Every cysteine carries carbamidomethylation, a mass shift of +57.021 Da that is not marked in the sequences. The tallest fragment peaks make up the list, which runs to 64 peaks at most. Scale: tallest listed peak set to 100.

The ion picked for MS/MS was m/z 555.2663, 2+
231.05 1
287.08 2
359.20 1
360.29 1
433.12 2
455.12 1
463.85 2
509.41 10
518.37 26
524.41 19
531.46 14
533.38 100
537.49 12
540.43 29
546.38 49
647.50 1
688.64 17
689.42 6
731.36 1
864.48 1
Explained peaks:
- y4, 509.41
- b6, 688.64
- p-H2O^2, 546.38
Putative IDs: {"TKEQNSQM[Oxidation]K": 0.90}
Modified residues: oxidation on M8; Molecular formula: C43H76N14O18S; Calculated monoisotopic mass: 1108.5183 Da; Matched intensity: 26%; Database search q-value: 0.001; Taxon: Homo sapiens

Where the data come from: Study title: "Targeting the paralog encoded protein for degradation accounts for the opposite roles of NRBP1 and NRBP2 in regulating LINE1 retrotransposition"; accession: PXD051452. Organism: Homo sapiens. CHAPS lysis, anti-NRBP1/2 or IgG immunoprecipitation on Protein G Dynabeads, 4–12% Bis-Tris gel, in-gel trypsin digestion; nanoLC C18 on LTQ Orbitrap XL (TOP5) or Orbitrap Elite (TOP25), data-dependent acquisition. Sample details: strain: MCF-7; material: cells; extract: immunoprecipitate, in-gel trypsin digest. Protease: trypsin. Fragment masses are of low resolution, good to about 0.5 m/z.